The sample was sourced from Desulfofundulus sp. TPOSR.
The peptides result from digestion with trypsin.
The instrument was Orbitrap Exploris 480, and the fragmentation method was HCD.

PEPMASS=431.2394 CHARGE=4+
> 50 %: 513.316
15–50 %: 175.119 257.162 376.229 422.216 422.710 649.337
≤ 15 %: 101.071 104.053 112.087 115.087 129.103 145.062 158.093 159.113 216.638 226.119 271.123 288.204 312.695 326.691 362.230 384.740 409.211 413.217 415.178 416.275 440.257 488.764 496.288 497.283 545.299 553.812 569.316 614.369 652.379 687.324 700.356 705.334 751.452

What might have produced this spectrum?
KLHSSVVQNDTPQIR 99%

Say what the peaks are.
513.316 → y4
175.119 → y1
257.162 → y4++
422.216 → y7++
376.229 → b7++
652.379 → b6
751.452 → b7
440.257 → b8++
101.071 → Q immonium
614.369 → y5
497.283 → b9++
288.204 → y2
326.691 → b6++
158.093 → y1-NH3
226.119 → int. PQ
112.087 → R-NH3 immonium
496.288 → y4-NH3
413.217 → y7-H2O++
488.764 → b9-NH3++

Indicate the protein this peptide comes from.
Large ribosomal subunit protein uL30 (rpmD, A0A1M6G9H4, Desulfofundulus thermosubterraneus), residues 30 to 44.

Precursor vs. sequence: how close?
+3.7 ppm, based on a calculated m/z of 431.2378.

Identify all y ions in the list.
y1, y2, y4, y5 and y7.